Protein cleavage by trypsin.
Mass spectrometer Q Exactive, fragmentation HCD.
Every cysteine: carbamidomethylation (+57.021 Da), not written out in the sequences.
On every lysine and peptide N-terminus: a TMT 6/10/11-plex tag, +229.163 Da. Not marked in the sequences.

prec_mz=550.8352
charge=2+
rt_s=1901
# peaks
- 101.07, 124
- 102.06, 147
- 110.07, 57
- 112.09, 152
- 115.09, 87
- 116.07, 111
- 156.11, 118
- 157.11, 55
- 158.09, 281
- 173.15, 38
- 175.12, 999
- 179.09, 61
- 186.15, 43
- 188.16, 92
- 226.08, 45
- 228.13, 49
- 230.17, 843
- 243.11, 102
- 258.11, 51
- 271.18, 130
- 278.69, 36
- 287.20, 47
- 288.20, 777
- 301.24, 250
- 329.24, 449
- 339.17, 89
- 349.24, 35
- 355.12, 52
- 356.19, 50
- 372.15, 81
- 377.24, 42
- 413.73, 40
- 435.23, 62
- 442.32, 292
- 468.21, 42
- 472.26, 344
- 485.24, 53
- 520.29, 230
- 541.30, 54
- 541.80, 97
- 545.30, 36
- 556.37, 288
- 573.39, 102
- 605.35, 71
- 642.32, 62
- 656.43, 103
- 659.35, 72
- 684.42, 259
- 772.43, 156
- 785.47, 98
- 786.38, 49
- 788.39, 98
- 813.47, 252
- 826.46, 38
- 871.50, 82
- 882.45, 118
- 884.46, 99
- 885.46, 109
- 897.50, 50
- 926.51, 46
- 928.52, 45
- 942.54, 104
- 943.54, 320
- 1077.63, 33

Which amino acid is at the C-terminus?
Arginine, i.e. R.

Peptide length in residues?
Peptide length = 7 residues.

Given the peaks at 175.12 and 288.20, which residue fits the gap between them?
The interval measures 113.08 and matches leucine or isoleucine (L/I), residue mass 113.08.

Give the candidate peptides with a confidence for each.
1. VLNQELR | 99%

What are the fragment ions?
175.12 y1
288.20 y2
545.30 y4
659.35 y5
772.43 y6
329.24 b1
442.32 b2
556.37 b3
684.42 b4
813.47 b5
157.11 y1-H2O
158.09 y1-NH3
271.18 y2-NH3
642.32 y5-NH3
301.24 a1
656.43 a4
785.47 a5
228.13 internal LN
243.11 internal NQ
258.11 internal QE
356.19 internal LNQ
372.15 internal NQE
485.24 internal LNQE
101.07 Imm-Q
102.06 Imm-E
112.09 Imm-R-NH3
230.17 whole tag